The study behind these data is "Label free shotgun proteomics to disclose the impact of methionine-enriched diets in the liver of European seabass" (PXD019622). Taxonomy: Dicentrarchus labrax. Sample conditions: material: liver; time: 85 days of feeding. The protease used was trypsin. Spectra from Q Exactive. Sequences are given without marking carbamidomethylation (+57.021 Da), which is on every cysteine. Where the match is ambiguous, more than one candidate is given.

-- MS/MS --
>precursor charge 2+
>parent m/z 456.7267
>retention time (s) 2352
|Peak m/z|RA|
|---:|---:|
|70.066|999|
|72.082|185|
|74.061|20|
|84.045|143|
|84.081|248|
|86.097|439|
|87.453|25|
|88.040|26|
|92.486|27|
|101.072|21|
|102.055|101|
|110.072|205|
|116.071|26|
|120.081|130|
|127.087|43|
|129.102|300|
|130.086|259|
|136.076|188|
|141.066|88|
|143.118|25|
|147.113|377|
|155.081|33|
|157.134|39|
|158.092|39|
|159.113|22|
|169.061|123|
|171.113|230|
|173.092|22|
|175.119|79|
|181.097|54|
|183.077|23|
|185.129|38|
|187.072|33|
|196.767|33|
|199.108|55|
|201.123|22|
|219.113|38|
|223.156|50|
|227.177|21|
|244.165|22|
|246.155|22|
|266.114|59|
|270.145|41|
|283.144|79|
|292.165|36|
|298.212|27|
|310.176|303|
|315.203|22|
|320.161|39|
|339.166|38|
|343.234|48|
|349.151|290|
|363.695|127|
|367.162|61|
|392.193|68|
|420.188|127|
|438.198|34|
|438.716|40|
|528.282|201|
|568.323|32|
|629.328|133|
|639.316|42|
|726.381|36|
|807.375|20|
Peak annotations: {"imm P": 70.066, "imm T": 74.061, "imm E-18": 84.045, "imm K-17": 84.081, "a1": 102.055, "imm F": 120.081, "int GP-28": 127.087, "y1-18": 129.102, "y1-17": 130.086, "imm Y": 136.076, "y1": 147.113, "int GP": 155.081, "b2-18": 169.061, "int PT-28": 171.113, "int TA": 173.092, "int PT-18": 181.097, "b2": 187.072, "int PT": 199.108, "int AF": 219.113, "b3-18": 266.114, "int PTA": 270.145, "y2-18": 292.165, "y2": 310.176, "int TAF": 320.161, "y6^2": 363.695, "b4-18": 367.162, "b5-18": 438.198, "y4": 528.282, "y5": 629.328, "y6": 726.381}
ID: EGPTAFYK
Certainty: 0.99
PTMs: none | Formula: C43H61N9O13 | Theoretical neutral mass: 911.4389 Da | Explained intensity: 66% | Bonds covered: 5 of 7 | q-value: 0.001 | Species: Dicentrarchus labrax | Observed mass: 911.439 Da